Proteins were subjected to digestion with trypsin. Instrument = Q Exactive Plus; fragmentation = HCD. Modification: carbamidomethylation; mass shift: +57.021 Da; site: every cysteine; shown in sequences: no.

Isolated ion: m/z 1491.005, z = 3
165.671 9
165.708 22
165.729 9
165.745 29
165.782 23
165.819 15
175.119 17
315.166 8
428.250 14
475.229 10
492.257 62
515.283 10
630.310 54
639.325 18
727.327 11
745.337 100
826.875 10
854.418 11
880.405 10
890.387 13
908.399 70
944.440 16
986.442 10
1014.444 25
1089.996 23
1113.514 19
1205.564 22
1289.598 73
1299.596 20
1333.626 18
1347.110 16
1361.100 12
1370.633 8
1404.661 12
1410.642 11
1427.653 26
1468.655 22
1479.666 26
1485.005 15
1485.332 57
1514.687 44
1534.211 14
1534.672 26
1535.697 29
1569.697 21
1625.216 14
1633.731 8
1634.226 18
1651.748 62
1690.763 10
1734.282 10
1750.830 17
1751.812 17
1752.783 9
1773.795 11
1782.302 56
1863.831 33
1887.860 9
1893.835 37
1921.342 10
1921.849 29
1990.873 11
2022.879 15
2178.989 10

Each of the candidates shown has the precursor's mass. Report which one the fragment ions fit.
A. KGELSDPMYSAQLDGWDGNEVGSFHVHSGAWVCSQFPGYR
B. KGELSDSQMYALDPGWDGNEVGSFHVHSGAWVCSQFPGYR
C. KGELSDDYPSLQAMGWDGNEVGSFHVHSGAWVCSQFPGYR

Answer C: KGELSDDYPSLQAMGWDGNEVGSFHVHSGAWVCSQFPGYR. Matched ions (b and y): 28 for A, 28 for B and 37 for C.

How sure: high, 99%
Marked peaks:
| m/z | ion |
|---|---|
| 745.337 | b7 |
| 1289.598 | y23²⁺ |
| 908.399 | b8 |
| 492.257 | y4 |
| 1651.748 | y14 |
| 1485.332 | parent-NH3³⁺ |
| 1782.302 | y32²⁺ |
| 630.310 | b6 |
| 1514.687 | y13 |
| 1893.835 | b17 |
| 1863.831 | y33²⁺ |
| 1921.849 | y34²⁺ isotope |
| 1535.697 | b14 |
| 1427.653 | y12 |
| 1014.444 | y8 |
| 1089.996 | y19²⁺ |
| 1205.564 | b11 |
| 1468.655 | y26²⁺ |
| 1569.697 | y28²⁺ |
| 1299.596 | y10 |
| 1113.514 | y9 |
| 1333.626 | b12 |
| 1634.226 | y29²⁺ isotope |
| 639.325 | y5 |
| 1750.830 | y15 |
| 175.119 | y1 |
| 944.440 | y16²⁺ |
| 1347.110 | y24²⁺ |
| 1485.005 | parent-H2O³⁺ |
| 428.250 | b4 |
| 1625.216 | y29-NH3²⁺ |
| 890.387 | b8-H2O |
| 1404.661 | b13 |
| 1361.100 | b25²⁺ |
| 1773.795 | y32-NH3²⁺ |
| 727.327 | b7-H2O |
| 854.418 | y7 |
| 1410.642 | b26²⁺ |
| 2178.989 | y19 |
| 1921.342 | y34²⁺ |
| 475.229 | y4-NH3 |
| 515.283 | b5 |
| 880.405 | a8 |
| 1887.860 | y16 |
| 315.166 | b3 |
| 1370.633 | y11 |
| 1633.731 | y29²⁺ |